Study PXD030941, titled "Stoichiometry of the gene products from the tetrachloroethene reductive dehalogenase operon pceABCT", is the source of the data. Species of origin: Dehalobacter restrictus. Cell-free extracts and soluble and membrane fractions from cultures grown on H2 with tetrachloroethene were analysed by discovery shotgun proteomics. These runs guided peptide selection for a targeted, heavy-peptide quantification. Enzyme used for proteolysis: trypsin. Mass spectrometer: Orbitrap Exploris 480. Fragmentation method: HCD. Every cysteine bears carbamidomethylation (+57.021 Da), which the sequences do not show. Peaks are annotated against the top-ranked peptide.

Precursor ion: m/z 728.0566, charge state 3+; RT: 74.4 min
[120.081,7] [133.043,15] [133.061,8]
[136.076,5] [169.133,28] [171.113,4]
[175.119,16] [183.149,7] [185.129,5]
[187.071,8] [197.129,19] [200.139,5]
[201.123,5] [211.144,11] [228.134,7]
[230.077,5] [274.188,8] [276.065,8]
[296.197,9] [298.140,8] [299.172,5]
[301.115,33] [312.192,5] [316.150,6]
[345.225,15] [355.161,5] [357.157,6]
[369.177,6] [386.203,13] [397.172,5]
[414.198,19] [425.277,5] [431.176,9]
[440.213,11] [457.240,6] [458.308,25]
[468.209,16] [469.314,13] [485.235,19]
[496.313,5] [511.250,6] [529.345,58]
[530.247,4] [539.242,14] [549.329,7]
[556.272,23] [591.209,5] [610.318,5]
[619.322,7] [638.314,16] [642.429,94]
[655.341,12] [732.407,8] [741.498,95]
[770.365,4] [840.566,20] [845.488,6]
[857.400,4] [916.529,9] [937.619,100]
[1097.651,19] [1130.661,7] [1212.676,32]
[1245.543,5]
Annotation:
133.043 immonium C(cam)
169.133 internal PV-CO
171.113 internal AV
175.119 y(1)
185.129 internal LA
187.071 b(2)
197.129 internal PV
200.139 internal NL-CO
201.123 internal SI
228.134 internal NL
230.077 internal DN
274.188 y(2)
276.065 internal DC
296.197 internal PVV
298.140 internal DSI-H2O
299.172 internal NLA
301.115 b(3)
316.150 internal DSI
345.225 y(3)
357.157 internal CPV
386.203 a(4)
397.172 b(4)-NH3
414.198 b(4)
431.176 internal DSID
457.240 a(5)
458.308 y(4)
468.209 b(5)-NH3
469.314 y(9)^2
485.235 b(5)
529.345 y(5)
539.242 b(6)-NH3
549.329 y(10)^2
556.272 b(6)
638.314 b(7)-NH3
642.429 y(6)
655.341 b(7)
741.498 y(7)
770.365 b(8)
840.566 y(8)
857.400 b(9)
937.619 y(9)
1097.651 y(10)
1212.676 y(11)
1245.543 b(12)
Candidate sequences: {"ADNLAAVDSIDCPVVIALAVR": "99%"}
Monoisotopic mass: 2181.1464 Da
Precursor error: +0.7 ppm
Matched intensity: 86%
From protein: Pantothenate synthetase (panC, A0A857DFI1)